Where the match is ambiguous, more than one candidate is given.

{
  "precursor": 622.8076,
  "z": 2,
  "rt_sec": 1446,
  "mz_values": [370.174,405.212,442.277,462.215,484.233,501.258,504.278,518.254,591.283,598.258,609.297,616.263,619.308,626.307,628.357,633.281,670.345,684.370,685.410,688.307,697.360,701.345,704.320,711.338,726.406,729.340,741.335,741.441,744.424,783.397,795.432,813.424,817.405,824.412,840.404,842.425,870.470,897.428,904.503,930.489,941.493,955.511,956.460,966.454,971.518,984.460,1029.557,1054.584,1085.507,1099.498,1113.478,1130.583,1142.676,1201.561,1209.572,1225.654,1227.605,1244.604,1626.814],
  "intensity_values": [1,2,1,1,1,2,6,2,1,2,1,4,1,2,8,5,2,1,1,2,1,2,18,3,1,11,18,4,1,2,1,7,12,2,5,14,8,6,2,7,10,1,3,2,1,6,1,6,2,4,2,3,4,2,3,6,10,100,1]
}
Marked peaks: 405.21 [y4] | 462.22 [b3-NH3] | 504.28 [y5] | 619.31 [y6] | 626.31 [b4] | 741.34 [b5] | 840.40 [b6] | 897.43 [b7] | 956.46 [a8] | 966.45 [b8-H2O] | 984.46 [b8] | 1244.60 [prec]
ID: (fo)-RFFFDVGSNK (very weak)
Measured neutral mass: 1243.601 Da

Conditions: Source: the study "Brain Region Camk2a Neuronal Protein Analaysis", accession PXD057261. Organism(s): Mus musculus. The sample: extract: BONCAT-labelled protein enrichment (DBCO beads). The digest was prepared with trypsin. Acquisition was done on timsTOF Pro.